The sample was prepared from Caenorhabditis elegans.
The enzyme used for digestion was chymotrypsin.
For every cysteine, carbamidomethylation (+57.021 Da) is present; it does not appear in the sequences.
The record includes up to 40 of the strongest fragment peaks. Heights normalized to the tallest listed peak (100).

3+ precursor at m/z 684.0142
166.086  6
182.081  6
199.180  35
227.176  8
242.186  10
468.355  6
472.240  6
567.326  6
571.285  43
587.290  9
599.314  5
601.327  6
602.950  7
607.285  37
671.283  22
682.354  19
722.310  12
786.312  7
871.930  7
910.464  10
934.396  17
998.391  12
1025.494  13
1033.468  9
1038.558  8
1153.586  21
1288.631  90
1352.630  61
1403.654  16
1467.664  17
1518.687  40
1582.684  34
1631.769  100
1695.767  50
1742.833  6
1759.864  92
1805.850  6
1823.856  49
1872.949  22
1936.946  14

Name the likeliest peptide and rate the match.
ILKIDDVRVPDDERM(+15.99)GY
Assignment confidence: confident

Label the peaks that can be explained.
182.081 y1, 671.283 y5, 786.312 y6, 998.391 y8, 1352.630 y11, 1467.664 y12, 1582.684 y13, 1695.767 y14, 1823.856 y15, 1936.946 y16, 227.176 b2, 468.355 b4, 607.285 y5-CH4SO, 722.310 y6-CH4SO, 934.396 y8-CH4SO, 1033.468 y9-CH4SO, 1288.631 y11-CH4SO, 1403.654 y12-CH4SO, 1518.687 y13-CH4SO, 1631.769 y14-CH4SO, 1759.864 y15-CH4SO, 1805.850 y15-H2O, 1872.949 y16-CH4SO, 199.180 a2, 472.240 int(KIDD)

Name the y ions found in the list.
y1, y5, y6, y8, y11, y12, y13, y14, y15 and y16.

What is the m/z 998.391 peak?
The peak at m/z 998.391 belongs to y8, i.e. the last 8 residues (PDDERMGY), charge 1+.

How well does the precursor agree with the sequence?
theoretical_mz=684.0140; error=+0.3 ppm.

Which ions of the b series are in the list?
b2 and b4.